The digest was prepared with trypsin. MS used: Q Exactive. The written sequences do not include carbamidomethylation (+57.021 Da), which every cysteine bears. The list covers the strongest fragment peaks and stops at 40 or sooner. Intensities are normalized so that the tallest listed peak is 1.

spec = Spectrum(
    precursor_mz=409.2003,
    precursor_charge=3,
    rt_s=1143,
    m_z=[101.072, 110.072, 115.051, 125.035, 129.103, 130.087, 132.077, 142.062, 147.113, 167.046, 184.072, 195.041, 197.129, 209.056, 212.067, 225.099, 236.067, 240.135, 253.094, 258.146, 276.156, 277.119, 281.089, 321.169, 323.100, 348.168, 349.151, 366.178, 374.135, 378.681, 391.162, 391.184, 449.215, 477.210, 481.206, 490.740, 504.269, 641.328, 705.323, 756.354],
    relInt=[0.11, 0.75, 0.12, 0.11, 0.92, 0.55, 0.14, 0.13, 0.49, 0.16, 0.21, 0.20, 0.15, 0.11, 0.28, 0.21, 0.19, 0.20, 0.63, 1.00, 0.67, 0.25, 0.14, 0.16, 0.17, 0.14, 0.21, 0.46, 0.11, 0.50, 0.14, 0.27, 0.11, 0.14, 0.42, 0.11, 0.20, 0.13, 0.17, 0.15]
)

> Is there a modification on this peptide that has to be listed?
None to report.

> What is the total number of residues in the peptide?
Number of residues: 10.

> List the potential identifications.
NNQIDHIDEK
Est. probability: 99%

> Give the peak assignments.
101.072 [imm(Q)], 110.072 [imm(H)], 129.103 [y1-H2O], 130.087 [y1-NH3], 147.113 [y1], 212.067 [b2-NH3], 225.099 [int(DH-CO)], 253.094 [int(DH)], 258.146 [y2-H2O], 276.156 [y2], 321.169 [y5++], 366.178 [int(IDH)], 378.681 [y6++], 391.184 [y3], 481.206 [int(DHID)], 490.740 [y8-NH3++], 504.269 [y4], 641.328 [y5], 756.354 [y6]

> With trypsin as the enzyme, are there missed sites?
No missed sites.